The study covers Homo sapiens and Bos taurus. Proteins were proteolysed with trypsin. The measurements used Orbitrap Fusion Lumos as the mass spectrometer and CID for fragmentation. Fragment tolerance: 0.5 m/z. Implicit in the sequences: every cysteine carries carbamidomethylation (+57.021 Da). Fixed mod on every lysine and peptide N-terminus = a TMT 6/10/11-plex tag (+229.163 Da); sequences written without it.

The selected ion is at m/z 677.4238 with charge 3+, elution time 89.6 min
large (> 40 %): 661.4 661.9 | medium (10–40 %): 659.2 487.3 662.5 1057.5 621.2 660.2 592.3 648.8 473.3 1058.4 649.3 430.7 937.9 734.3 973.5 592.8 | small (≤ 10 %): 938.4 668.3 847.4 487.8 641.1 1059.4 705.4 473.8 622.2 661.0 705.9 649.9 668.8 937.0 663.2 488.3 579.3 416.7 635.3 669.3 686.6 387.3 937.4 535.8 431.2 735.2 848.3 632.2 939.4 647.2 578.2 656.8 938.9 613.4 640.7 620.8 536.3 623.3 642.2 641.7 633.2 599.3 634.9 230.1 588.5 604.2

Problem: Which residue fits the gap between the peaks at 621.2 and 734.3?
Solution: Observed difference: 113.1. Matching residue: leucine or isoleucine (L/I). Residue mass: 113.1.

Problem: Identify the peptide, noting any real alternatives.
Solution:
1) KVSSLPLLLPYWR (0.99)

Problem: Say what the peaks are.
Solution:
487.3  b5^2
1057.5  y8
621.2  y4
592.3  b7^2
648.8  b8^2
1058.4  y8+i
430.7  b4^2
734.3  y5
973.5  b5
847.4  y6
705.4  b9^2
622.2  y4+i
535.8  b6^2
735.2  y5+i
848.3  y6+i
604.2  y4-NH3

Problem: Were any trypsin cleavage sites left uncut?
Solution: Missed after K1; count 1.

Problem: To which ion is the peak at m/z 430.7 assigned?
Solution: Ion b4^2 is the peak at m/z 430.7: the first 4 residues (KVSS), charge 2+.

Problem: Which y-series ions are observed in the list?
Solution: y4, y5, y6 and y8.

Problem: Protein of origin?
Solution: Isoamyl acetate-hydrolyzing esterase 1 homolog (IAH1, Q2TAA2, Homo sapiens), residues 219 to 231.